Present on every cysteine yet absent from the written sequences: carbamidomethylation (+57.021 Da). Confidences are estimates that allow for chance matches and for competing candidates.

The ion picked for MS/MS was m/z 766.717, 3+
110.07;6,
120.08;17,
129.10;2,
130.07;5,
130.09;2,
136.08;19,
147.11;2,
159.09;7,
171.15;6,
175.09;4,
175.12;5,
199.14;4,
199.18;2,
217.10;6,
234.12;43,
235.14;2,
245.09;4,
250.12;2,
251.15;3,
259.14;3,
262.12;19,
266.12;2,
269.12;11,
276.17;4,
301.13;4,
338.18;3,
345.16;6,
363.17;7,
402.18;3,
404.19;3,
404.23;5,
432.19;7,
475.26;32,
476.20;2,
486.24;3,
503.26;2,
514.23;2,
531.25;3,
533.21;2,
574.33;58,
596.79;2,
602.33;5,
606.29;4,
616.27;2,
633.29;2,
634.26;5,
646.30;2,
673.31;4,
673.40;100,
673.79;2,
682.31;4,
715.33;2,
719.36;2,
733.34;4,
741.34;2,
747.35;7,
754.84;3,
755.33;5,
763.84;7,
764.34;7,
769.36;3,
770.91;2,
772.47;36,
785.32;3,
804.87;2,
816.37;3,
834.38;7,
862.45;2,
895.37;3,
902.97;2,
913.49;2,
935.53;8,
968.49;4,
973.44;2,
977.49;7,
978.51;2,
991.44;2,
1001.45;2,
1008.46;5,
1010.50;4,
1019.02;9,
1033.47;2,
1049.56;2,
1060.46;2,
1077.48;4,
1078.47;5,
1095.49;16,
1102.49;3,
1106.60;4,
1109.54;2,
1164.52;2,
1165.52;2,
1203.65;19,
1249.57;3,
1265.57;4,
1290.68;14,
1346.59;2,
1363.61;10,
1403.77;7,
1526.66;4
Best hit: NFTMTYHLSPGNYVVVAQTR (firm)
Modified residues: none | Theoretical neutral mass: 2297.1263 Da | Matched intensity: 81% | Bonds covered: 17 of 19 | From protein: Calpain-13 (CAPN13, Q6MZZ7) | Position in protein: 444-463 | Taxon: Homo sapiens | Precursor neutral mass: 2297.129 Da | Residues the ladder does not order: N1-F2, T5-Y6
Peak assignments:
110.07,H immonium
120.08,F immonium
136.08,Y immonium
171.15,int(VV-28)
175.12,y1
199.14,int(VV)
234.12,a2
245.09,b2-17
251.15,int(HL)
259.14,y2-17
262.12,b2
269.12,int(PGN)
276.17,y2
301.13,int(YH)
338.18,int(HLS)
345.16,b3-18
363.17,b3
402.18,int(TYH)
404.23,y3
432.19,int(PGNY)
475.26,y4
476.20,b4-18
531.25,int(PGNYV)
574.33,y5
602.33,y11^2
673.40,y6
673.79,b12-17^2
682.31,b12^2
754.84,b13-18^2
755.33,b13-17^2
763.84,b13^2
764.34,b13^2 isotope
770.91,y14^2
772.47,y7
804.87,b14-17^2
895.37,b7
902.97,y16^2
935.53,y8
968.49,y17^2
991.44,b8-17
1008.46,b8
1010.50,y18-17^2
1019.02,y18^2
1049.56,y9
1077.48,b9-18
1078.47,b9-17
1095.49,b9
1106.60,y10
1203.65,y11
1249.57,b11
1290.68,y12
1346.59,b12-17
1363.61,b12
1403.77,y13
1526.66,b13

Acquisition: Taxonomy: Homo sapiens. Enzymatic digestion was performed using trypsin. Fragmentation type: HCD.